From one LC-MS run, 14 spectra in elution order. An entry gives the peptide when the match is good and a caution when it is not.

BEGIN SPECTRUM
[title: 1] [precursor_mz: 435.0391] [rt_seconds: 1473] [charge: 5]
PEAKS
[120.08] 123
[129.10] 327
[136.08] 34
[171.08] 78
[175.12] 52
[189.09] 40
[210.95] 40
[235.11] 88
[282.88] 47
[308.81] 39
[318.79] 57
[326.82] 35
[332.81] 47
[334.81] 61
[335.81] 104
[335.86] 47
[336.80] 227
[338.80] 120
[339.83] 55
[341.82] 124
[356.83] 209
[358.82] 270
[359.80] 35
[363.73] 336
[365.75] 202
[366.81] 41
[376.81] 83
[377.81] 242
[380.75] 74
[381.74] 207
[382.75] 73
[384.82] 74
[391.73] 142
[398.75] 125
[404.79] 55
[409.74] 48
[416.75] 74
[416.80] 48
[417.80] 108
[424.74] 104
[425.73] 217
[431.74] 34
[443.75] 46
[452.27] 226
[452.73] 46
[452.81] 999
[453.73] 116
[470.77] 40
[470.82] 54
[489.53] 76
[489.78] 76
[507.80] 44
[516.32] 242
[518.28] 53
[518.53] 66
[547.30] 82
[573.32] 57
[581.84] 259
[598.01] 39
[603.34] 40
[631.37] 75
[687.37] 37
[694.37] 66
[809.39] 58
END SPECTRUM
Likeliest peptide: TDFDRFKVMKAKKMRNR - strong
Precursor error: -1.1 ppm
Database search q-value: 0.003
Observed mass: 2170.159 Da
Order not fixed by the main ion series: T1-F3, D4-K7, K12-N16
Annotated peaks: 120.08 = imm. F, 175.12 = y(1), 189.09 = a(2), 416.75 = y(6)++, 443.75 = y(7)-NH3++, 452.27 = y(7)++, 507.80 = y(8)-NH3++, 516.32 = y(8)++, 573.32 = y(9)-NH3++, 581.84 = y(9)++, 603.34 = y(14)+++, 631.37 = y(10)++, 687.37 = y(5)-NH3

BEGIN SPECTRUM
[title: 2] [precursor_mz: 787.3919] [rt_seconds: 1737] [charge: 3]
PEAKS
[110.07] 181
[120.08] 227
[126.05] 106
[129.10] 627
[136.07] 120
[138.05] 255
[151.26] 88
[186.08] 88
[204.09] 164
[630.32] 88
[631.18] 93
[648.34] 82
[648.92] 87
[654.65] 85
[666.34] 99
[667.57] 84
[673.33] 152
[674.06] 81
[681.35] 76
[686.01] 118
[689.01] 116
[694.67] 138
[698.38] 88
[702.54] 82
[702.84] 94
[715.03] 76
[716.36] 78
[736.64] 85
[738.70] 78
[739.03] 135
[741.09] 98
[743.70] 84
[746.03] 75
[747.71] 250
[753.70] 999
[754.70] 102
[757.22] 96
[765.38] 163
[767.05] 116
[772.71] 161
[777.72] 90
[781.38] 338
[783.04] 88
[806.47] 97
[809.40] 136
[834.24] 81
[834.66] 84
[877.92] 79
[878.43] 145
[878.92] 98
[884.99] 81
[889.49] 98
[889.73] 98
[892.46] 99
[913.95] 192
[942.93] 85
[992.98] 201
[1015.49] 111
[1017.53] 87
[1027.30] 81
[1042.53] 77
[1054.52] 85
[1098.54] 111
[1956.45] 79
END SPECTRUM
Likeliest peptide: FGGPGTASRPSSSRSYVTTSTRT - weak
Observed mass: 2359.154 Da
Annotated peaks: 120.08 = imm. F, 136.07 = imm. Y, 648.34 = y(6)-H2O, 666.34 = y(6), 673.33 = b(14)++, 765.38 = y(14)++, 781.38 = precursor-H2O+++, 878.43 = y(16)-NH3++, 913.95 = y(17)-NH3++, 992.98 = y(19)-NH3++, 1015.49 = b(11), 1098.54 = y(22)-NH3++

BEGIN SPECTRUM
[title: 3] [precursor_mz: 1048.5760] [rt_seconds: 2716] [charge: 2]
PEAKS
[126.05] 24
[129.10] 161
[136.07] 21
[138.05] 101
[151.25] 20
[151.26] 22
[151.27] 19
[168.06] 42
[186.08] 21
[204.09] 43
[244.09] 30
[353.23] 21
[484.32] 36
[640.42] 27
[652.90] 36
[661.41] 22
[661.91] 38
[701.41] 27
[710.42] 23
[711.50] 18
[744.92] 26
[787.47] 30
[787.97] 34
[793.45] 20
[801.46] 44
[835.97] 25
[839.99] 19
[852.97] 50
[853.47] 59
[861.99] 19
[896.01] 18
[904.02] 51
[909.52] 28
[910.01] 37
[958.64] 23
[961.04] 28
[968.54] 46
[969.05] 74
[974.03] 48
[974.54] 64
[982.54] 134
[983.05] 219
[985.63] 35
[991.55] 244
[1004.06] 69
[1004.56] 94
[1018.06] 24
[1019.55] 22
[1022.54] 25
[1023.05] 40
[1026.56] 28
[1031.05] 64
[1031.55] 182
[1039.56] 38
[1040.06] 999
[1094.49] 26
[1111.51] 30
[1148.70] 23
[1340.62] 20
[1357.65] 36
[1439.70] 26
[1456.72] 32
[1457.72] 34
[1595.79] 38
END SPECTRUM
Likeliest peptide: GGKKLRVFVYRNSLCIEN - strong
Precursor error: +0.7 ppm
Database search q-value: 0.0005
Observed mass: 2095.137 Da
Order not fixed by the main ion series: K3-L5, F8-V9, N12-E17
Annotated peaks: 136.07 = imm. Y, 244.09 = y(2)-H2O, 353.23 = b(4)-H2O, 484.32 = b(5), 640.42 = b(6), 652.90 = b(11)++, 701.41 = b(12)-NH3++, 744.92 = b(13)-NH3++, 801.46 = b(14)-NH3++, 852.97 = b(15)-NH3++, 853.47 = b(15)-NH3++ M+1, 909.52 = b(16)-NH3++, 910.01 = b(16)-NH3++ M+1, 974.03 = b(17)-NH3++, 974.54 = b(17)-NH3++ M+1, 982.54 = b(17)++, 983.05 = y(16)-NH3++, 985.63 = b(9), 991.55 = y(16)++, 1039.56 = precursor-H2O++, 1040.06 = precursor-NH3++, 1094.49 = y(9)-NH3, 1111.51 = y(9), 1148.70 = b(10), 1340.62 = y(11)-NH3, 1357.65 = y(11), 1439.70 = y(12)-NH3, 1456.72 = y(12), 1457.72 = y(12) M+1, 1595.79 = y(13)-NH3

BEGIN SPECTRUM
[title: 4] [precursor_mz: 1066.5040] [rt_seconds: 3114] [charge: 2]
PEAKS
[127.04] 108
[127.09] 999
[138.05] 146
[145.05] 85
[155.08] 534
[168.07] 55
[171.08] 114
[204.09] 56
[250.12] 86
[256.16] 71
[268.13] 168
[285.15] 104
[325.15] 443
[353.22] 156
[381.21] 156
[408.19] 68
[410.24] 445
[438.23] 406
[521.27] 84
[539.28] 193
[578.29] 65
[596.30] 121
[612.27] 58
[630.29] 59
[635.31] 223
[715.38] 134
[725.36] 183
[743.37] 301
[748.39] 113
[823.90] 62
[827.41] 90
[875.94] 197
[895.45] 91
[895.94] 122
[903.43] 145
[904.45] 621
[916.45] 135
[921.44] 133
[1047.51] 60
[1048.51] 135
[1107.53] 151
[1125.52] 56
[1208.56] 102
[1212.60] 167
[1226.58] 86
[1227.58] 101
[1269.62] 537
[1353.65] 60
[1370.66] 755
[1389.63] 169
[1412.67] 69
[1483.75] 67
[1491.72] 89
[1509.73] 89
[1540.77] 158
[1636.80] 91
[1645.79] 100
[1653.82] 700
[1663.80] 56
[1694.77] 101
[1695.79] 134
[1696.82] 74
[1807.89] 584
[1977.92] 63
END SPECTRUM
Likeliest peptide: none found
Observed mass: 2130.993 Da

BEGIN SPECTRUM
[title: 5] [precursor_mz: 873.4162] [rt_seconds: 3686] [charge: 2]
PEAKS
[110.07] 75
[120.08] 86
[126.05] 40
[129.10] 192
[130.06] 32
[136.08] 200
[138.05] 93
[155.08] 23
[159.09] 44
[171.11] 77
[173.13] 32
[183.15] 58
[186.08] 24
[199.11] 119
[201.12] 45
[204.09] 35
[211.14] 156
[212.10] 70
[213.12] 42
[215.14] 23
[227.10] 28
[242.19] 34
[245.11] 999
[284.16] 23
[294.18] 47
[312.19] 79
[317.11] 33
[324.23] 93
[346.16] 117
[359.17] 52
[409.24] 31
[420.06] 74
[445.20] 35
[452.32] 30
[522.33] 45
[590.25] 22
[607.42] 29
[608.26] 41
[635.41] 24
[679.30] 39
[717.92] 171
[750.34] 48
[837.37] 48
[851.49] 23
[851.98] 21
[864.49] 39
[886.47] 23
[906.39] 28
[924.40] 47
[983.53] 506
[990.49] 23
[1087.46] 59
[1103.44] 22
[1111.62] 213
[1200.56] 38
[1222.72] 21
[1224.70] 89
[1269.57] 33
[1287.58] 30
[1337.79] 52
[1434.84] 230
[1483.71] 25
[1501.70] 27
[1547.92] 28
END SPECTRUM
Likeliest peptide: unknown
Observed mass: 1744.818 Da
Part of the spectrum fits: TPLPLIKPYSGPRLPP (2+, m/z 873.52): 199.11 = b(2), 213.12 = y(2), 312.19 = b(3), 409.24 = b(4), 522.33 = b(5), 635.41 = b(6), 886.47 = y(8), 983.53 = y(9), 1111.62 = y(10), 1224.70 = y(11), 1337.79 = y(12), 1434.84 = y(13)

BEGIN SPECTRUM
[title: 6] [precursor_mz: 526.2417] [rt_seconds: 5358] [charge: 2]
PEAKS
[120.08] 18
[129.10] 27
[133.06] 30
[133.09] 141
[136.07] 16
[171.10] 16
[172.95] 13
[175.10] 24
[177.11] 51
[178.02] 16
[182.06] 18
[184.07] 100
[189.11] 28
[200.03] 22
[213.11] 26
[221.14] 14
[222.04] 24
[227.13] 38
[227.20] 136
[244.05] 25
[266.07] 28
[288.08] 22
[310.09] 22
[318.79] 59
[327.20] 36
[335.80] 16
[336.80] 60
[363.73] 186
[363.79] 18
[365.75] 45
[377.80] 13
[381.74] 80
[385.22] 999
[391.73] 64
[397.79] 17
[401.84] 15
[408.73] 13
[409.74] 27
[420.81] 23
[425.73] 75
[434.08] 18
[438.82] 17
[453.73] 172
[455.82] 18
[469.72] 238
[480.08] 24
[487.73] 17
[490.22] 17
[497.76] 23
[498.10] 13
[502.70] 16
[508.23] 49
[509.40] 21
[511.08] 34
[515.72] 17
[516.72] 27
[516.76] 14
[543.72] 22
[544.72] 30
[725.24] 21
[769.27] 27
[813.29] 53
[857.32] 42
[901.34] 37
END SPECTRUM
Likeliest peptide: no confident match
Observed mass: 1050.469 Da

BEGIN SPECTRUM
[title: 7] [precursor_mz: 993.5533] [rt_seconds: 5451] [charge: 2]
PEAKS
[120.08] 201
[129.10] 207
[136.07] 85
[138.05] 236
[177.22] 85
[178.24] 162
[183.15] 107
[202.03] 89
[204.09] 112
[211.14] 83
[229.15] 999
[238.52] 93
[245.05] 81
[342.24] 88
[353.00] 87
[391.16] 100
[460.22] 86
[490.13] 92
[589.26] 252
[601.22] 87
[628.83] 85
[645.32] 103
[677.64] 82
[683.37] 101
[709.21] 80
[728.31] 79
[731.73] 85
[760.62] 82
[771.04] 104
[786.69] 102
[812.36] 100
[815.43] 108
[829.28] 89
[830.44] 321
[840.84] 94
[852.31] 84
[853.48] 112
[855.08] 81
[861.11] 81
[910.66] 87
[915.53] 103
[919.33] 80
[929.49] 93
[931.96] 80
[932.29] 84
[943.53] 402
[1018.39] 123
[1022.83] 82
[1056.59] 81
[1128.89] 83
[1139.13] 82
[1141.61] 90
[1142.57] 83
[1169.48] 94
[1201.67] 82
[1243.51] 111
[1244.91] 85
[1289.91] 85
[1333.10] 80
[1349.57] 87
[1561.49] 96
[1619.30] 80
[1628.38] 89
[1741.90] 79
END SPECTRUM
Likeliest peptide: LPTKNEFIPTNFEILPL - strong
Precursor error: +2.4 ppm
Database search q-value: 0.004
Observed mass: 1985.092 Da
Order not fixed by the main ion series: L1-P2, T3-E6, P9-T10, N11-I14, P16-L17
Annotated peaks: 120.08 = imm. F, 183.15 = a(2), 211.14 = b(2), 229.15 = y(2), 342.24 = y(3), 391.16 = internal-NEF, 460.22 = internal-PTNF, 589.26 = internal-PTNFE, 683.37 = b(6), 830.44 = b(7), 915.53 = a(8), 929.49 = y(8)-NH3, 943.53 = b(8), 1141.61 = b(10)

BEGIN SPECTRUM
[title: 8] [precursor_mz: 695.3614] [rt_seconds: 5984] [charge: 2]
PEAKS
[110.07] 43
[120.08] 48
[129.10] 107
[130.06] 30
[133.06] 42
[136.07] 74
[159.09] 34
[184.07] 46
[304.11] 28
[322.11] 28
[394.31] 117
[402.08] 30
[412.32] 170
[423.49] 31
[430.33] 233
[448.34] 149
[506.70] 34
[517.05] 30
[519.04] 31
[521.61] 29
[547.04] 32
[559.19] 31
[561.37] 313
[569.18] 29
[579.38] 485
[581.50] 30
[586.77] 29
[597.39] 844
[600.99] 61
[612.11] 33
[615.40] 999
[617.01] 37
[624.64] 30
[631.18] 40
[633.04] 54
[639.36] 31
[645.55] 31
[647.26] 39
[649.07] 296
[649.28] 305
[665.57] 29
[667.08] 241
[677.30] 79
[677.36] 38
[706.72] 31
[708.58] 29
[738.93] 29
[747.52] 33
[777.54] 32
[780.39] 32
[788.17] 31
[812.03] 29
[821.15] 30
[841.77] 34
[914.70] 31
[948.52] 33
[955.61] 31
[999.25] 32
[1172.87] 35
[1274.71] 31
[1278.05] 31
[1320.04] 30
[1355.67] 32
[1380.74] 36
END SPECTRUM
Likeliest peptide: no peptide assigned
Observed mass: 1388.708 Da

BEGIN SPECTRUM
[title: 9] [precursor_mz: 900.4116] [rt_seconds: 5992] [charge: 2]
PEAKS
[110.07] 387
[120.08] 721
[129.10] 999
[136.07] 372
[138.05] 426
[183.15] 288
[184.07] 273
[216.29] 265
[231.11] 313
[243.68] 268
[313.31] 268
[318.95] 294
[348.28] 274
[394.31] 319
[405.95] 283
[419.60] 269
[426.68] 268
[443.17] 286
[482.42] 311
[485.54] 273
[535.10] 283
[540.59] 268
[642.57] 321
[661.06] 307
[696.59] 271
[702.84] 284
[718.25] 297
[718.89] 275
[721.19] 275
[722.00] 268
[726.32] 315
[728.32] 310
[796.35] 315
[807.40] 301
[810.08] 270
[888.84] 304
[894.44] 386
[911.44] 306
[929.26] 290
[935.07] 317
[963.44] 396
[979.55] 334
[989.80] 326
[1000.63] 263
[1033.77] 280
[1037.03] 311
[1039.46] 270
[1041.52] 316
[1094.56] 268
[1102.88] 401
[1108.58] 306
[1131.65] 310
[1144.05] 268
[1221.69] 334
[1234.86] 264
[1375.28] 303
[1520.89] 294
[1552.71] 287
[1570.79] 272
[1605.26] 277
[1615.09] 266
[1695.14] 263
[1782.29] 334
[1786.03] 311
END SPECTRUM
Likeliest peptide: no confident match
Observed mass: 1798.809 Da

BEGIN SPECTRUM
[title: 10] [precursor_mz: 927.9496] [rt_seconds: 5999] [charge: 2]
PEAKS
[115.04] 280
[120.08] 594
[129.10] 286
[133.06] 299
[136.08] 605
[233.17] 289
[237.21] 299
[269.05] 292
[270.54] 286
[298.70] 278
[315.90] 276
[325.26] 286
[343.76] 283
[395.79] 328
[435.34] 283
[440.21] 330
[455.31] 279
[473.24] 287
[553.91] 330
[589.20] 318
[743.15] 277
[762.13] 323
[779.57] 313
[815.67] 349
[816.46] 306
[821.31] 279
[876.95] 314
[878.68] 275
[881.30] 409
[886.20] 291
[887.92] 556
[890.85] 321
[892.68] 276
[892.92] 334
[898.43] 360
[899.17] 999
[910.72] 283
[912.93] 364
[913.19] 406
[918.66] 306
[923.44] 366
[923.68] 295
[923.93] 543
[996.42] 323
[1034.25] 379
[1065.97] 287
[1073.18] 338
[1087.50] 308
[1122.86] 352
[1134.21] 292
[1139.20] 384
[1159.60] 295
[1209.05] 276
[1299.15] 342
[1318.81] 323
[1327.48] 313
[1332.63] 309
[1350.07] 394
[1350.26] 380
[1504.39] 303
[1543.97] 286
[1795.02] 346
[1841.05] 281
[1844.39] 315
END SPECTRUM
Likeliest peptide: no confident match
Observed mass: 1853.885 Da

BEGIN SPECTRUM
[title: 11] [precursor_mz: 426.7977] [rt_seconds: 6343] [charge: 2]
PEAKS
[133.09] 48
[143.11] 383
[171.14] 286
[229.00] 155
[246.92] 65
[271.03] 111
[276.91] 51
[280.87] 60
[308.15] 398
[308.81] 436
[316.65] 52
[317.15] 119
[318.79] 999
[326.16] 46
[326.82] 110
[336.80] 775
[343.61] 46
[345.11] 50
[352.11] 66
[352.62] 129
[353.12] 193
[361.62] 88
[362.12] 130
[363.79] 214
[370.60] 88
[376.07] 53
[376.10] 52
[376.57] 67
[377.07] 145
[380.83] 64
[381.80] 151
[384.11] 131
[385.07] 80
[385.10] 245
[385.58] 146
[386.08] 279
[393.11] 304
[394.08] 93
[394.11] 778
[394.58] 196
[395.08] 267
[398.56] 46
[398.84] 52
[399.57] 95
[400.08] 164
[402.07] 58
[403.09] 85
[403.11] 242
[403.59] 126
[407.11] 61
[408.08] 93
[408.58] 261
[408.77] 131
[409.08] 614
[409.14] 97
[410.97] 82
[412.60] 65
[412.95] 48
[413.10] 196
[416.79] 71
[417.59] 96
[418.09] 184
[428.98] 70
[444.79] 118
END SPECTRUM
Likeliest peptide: no confident match
Observed mass: 851.581 Da

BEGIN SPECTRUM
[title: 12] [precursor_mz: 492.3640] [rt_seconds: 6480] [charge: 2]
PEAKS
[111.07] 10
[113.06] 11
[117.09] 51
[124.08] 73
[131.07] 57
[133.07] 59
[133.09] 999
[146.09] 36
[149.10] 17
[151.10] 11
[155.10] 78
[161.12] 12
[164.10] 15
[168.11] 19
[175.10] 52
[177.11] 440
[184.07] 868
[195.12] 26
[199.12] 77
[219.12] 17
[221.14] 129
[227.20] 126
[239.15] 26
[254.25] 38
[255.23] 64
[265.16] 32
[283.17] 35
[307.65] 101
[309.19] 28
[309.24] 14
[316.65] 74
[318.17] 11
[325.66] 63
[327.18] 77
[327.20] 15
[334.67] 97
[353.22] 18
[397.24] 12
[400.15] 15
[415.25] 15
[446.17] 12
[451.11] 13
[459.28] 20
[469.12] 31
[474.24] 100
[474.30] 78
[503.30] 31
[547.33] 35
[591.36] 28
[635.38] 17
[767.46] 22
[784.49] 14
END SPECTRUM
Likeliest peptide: no confident match
Observed mass: 982.713 Da

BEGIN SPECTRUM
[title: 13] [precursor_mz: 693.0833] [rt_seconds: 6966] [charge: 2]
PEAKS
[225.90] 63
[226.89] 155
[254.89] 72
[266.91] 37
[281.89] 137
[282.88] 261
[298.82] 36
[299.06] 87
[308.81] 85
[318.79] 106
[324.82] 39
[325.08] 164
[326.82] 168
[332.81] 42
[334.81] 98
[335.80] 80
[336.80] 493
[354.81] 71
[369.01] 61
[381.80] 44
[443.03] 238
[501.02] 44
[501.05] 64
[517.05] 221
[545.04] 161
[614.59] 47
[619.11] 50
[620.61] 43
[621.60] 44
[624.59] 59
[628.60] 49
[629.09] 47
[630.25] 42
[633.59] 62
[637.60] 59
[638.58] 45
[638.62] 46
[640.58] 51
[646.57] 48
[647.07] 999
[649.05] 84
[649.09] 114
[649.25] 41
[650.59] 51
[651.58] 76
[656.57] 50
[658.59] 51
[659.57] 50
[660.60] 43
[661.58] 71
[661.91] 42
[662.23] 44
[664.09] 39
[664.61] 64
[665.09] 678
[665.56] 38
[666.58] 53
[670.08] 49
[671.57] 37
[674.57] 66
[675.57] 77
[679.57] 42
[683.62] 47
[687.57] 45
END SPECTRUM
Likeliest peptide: no reliable match
Observed mass: 1384.152 Da

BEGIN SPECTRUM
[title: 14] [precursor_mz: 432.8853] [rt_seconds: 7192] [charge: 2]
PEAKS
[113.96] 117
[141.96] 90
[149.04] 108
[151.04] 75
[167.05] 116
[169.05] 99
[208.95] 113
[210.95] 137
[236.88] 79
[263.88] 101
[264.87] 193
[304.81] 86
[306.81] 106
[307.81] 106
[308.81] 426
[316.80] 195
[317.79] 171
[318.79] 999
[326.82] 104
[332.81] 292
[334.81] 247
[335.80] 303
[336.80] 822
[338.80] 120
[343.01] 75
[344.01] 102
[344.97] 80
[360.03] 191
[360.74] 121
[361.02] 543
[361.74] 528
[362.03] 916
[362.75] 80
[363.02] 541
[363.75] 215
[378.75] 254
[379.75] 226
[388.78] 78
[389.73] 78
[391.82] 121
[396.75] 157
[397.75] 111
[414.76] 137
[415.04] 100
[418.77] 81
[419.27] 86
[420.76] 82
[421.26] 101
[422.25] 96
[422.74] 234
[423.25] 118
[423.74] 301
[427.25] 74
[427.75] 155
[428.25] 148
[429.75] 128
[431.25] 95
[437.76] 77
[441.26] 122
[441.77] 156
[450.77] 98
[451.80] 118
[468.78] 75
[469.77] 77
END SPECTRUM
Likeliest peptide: no confident match
Observed mass: 863.756 Da

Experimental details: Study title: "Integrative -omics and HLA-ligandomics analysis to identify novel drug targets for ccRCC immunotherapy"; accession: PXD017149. The sample was prepared from Homo sapiens. Undigested sample; no protease applied. Recorded with HCD fragmentation (instrument: LTQ Orbitrap).